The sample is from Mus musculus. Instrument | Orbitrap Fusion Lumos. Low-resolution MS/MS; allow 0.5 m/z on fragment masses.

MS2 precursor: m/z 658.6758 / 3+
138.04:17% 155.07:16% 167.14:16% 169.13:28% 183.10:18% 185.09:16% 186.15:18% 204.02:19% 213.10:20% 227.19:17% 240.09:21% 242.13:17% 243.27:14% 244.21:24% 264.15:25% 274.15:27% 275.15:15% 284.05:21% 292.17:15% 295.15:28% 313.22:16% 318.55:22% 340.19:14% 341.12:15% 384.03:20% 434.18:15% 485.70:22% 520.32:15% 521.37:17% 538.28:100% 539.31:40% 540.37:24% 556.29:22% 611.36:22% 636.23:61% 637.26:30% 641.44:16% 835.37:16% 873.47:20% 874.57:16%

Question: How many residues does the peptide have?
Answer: Residues: 19.

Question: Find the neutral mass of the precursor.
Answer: A neutral mass of 1973.006 Da follows from (m/z − 1.00728) × 3.

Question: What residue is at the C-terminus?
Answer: The residue is lysine (K).

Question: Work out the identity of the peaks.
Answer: y6-H3PO4 = 538.28 | y6 = 636.23 | y6 M+1 = 637.26 | b3-H2O = 295.15 | y2 = 244.21 | b9^2 = 485.70 | b6 = 611.36 | b8 = 873.47 | y2-NH3 = 227.19 | b10^2 = 521.37 | b2 = 242.13 | b3 or y3-H3PO4 = 313.22

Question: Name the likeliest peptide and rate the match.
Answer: LQANLAFDPAALLPGAS(+79.97)PK
Confidence: 99%

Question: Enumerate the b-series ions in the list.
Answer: b2, b6, b8, b9 and b10.